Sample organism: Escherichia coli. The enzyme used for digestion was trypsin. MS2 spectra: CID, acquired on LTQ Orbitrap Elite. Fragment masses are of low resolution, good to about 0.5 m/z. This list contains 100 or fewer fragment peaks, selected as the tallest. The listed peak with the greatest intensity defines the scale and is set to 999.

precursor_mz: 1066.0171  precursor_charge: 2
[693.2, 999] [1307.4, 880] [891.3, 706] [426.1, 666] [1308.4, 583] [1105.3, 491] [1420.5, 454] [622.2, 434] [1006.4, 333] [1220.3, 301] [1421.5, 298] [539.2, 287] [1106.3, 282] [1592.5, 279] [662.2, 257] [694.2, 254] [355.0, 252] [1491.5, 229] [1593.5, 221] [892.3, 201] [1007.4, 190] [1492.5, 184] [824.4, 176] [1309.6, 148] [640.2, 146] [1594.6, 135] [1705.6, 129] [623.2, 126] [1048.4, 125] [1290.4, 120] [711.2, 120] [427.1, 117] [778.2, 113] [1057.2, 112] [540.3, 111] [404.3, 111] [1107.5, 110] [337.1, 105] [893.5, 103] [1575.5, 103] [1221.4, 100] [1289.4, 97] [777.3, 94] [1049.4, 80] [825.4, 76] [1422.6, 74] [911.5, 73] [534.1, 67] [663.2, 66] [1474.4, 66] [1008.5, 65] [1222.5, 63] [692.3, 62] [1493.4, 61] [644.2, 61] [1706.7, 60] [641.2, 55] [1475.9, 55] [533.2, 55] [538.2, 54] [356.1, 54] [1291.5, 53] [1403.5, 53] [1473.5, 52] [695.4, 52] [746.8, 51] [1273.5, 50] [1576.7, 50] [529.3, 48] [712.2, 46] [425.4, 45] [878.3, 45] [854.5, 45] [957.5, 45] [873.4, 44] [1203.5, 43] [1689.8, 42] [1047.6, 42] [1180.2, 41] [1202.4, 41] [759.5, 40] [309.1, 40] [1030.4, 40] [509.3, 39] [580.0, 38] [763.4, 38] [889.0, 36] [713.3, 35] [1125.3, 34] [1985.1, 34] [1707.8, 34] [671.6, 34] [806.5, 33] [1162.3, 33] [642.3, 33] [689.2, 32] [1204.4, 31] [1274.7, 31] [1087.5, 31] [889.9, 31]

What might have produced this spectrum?
[Gln->pyro-Glu]-QATAALTALSDVDNDEETRK
Conf.: near certain
Competing matches: none in contention

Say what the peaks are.
y3 +TRK 404.3; y4 +E 533.2; y5 +E 662.2; y6 +D 777.3; y7 +N 891.3; y8 +D 1006.4; y9 +V 1105.3; y10 +D 1220.3; y11 +S 1307.4; y12 +L 1420.5; y13 +A 1491.5; y14 +T 1592.5; y15 +L 1705.6; y16++ +A 889.0; b4 355.0; b5 +A 426.1; b6 +L 539.2; b7 +T 640.2; b8 +A 711.2; b9 +L 824.4; b12 +SDV 1125.3; y5-H2O 644.2; y10-H2O 1202.4; y10-NH3 1203.5; y11-H2O 1289.4; y11-NH3 1290.4; y12-NH3 1403.5; y13-H2O 1473.5; y14-NH3 1575.5; b4-H2O 337.1; b7-H2O 622.2; b8-H2O 693.2; b4 isotope 356.1; b5 isotope 427.1; b6 isotope 540.3; b7 isotope 641.2; y5 isotope 663.2; b8 isotope 712.2; b9 isotope 825.4; y7 isotope 892.3; y8 isotope 1007.4; y9 isotope 1106.3; y10-NH3 isotope 1204.4; y10 isotope 1221.4; y11-NH3 isotope 1291.5; y11 isotope 1308.4; y12 isotope 1421.5; y13 isotope 1492.5; y14 isotope 1593.5; y15 isotope 1706.7

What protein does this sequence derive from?
Mechanosensitive channel MscK (mscK, P77338), residues 104 to 123.